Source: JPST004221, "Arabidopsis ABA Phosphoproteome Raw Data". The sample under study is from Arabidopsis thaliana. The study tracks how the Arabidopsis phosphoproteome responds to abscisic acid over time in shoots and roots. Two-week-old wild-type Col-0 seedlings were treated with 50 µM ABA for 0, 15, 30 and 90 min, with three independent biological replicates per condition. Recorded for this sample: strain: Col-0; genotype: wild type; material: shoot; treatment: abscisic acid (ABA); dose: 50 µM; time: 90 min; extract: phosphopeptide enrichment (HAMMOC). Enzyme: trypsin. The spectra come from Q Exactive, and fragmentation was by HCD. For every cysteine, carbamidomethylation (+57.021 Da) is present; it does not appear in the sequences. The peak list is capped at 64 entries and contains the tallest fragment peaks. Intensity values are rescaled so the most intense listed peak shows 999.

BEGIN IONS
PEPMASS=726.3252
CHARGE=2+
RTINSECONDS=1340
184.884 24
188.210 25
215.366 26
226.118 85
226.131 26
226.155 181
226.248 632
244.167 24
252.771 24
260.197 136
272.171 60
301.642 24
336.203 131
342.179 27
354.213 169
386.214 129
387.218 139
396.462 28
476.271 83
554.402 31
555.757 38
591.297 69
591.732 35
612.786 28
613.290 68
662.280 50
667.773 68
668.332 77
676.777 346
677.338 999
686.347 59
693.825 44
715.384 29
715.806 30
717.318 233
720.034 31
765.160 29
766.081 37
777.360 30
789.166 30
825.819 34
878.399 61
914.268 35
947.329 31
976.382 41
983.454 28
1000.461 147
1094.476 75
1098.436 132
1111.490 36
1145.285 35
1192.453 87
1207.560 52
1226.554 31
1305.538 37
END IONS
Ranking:
  KPQPGS[Phospho]ADDSEIK (99%)
Mods: phosphorylation on S6 | Theoretical neutral mass: 1450.6341 Da | Error: +1.2 ppm | Bonds covered: 8 of 12 | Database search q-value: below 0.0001 | Taxon: Arabidopsis thaliana
Ions assigned:
677.338 → precursor-H3PO4 2+
717.318 → precursor-H2O 2+
226.155 → b2
354.213 → b3
1000.461 → y10-H3PO4
260.197 → y2
1098.436 → y10
336.203 → b3-H2O
1192.453 → b11
226.118 → internal-PQ
476.271 → y4
1094.476 → b11-H3PO4
591.297 → y5
613.290 → y12-H3PO4 2+
878.399 → b9-H3PO4
1207.560 → b12-H3PO4
662.280 → y12 2+
976.382 → b9
1305.538 → b12
777.360 → y7